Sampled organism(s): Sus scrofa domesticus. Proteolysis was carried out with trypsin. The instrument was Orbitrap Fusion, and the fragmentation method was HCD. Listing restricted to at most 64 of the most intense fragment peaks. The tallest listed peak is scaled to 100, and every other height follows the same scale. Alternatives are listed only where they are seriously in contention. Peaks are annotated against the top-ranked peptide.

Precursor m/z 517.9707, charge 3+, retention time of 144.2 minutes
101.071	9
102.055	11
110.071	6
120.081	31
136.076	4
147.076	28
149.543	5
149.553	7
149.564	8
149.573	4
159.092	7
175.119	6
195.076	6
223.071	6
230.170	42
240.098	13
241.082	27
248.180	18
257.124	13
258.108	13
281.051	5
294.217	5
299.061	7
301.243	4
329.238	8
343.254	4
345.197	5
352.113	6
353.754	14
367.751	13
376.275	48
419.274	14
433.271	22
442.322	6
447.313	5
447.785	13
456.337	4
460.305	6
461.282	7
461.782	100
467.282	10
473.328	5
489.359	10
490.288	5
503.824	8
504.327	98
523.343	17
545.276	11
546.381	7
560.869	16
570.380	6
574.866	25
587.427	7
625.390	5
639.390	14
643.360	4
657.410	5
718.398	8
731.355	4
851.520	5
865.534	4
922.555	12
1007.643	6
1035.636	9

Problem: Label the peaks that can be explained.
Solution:
ion	m/z
imm Q	101.071
imm E	102.055
imm F	120.081
y_1+	147.076
whole tag	230.170
y_2-H2O+	257.124
y_2-NH3+	258.108
b_1++	294.217
b_2++	367.751
b_3++	433.271
b_4++	461.782
b_6++	574.866
b_1+	587.427
b_7++	639.390
b_3+	865.534
b_4+	922.555
a_5+	1007.643
b_5+	1035.636

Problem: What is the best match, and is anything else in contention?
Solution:
1. [+229.1629]-K[+229.1629]FMGLLEQQ, probability 0.99

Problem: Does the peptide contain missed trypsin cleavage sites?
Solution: 1 in total, after K1.

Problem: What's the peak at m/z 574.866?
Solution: mz=574.866; ion=b_6++; description=the first 6 residues (KFMGLL), charge 2+